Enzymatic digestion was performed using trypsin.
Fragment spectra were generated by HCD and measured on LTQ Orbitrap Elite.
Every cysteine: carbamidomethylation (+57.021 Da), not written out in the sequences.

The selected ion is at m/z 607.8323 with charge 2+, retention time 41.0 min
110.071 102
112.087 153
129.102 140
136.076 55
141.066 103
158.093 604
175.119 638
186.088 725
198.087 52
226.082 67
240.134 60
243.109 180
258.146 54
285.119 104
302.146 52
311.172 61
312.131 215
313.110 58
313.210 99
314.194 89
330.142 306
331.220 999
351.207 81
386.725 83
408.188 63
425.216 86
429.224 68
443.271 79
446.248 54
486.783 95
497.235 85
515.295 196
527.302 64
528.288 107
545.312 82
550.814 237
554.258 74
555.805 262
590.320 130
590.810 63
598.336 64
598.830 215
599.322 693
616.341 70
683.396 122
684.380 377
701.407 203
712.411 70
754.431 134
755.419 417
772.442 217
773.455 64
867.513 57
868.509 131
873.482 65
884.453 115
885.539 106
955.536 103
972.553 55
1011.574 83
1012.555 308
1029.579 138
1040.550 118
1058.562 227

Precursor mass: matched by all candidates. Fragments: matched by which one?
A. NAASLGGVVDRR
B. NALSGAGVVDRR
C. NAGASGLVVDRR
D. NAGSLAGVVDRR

Option D: NAGSLAGVVDRR.

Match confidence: almost certain
Peak labels: 112.087 = immonium R-NH3, 158.093 = a2, 175.119 = y1, 186.088 = b2, 226.082 = b3-NH3, 240.134 = internal-GSL-H2O, 243.109 = b3, 258.146 = internal-GSL, 302.146 = a4, 312.131 = b4-H2O, 313.210 = y2-H2O, 314.194 = y2-NH3, 330.142 = b4, 331.220 = y2, 351.207 = y6++, 386.725 = y7++, 425.216 = b5-H2O, 429.224 = y3-NH3, 443.271 = y8++, 446.248 = y3, 486.783 = y9++, 497.235 = b6-NH3, 515.295 = y10++, 527.302 = y4-H2O, 528.288 = y4-NH3, 545.312 = y4, 550.814 = y11++, 554.258 = b7-NH3, 598.830 = parent-H2O++, 599.322 = parent-NH3++, 683.396 = y6-H2O, 684.380 = y6-NH3, 701.407 = y6, 754.431 = y7-H2O, 755.419 = y7-NH3, 772.442 = y7, 867.513 = y8-H2O, 868.509 = y8-NH3, 884.453 = b10, 955.536 = y9-NH3, 972.553 = y9, 1011.574 = y10-H2O, 1012.555 = y10-NH3, 1029.579 = y10, 1040.550 = b11